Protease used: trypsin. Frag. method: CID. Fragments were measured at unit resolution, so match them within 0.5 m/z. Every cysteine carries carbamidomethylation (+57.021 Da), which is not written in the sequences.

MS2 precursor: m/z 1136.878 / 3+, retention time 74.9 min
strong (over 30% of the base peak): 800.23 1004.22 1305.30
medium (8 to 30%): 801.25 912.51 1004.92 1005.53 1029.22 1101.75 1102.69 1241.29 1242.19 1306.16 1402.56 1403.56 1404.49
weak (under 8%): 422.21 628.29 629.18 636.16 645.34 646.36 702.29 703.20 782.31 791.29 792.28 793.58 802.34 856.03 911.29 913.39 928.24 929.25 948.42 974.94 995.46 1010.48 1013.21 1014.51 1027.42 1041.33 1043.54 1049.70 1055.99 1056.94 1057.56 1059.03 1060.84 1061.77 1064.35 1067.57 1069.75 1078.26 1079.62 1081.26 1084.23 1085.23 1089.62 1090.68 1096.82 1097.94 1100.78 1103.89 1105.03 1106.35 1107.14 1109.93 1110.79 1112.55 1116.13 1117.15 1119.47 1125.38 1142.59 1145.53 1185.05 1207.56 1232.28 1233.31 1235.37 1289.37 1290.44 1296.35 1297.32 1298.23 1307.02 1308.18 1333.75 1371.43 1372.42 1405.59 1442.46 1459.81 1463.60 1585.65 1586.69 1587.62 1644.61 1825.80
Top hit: LGEHACPFTFEIPPNLPCSVTLQPGPEDTGK (prob. 0.99)
Modifications: only the fixed ones
Molecular formula: C151H230N38O48S2
Theoretical neutral mass: 3407.6166 Da
Bonds covered: 7 of 30
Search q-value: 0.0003
Residues the ladder does not order: L1-E11, P13-N15, P17-T21, P24-K31
Assigned peaks:
1004.22  y19^2+
1305.30  b23^2+
800.23  y8
1402.56  b12
1403.56  b12 isotope
801.25  y8 isotope
912.51  b16^2+ or b8
1241.29  b22^2+
911.29  y9-NH3
628.29  y6-H2O
1586.69  y15 isotope
1585.65  y15
928.24  y9
1041.33  y10
856.03  b15^2+
782.31  y8-H2O
1289.37  b11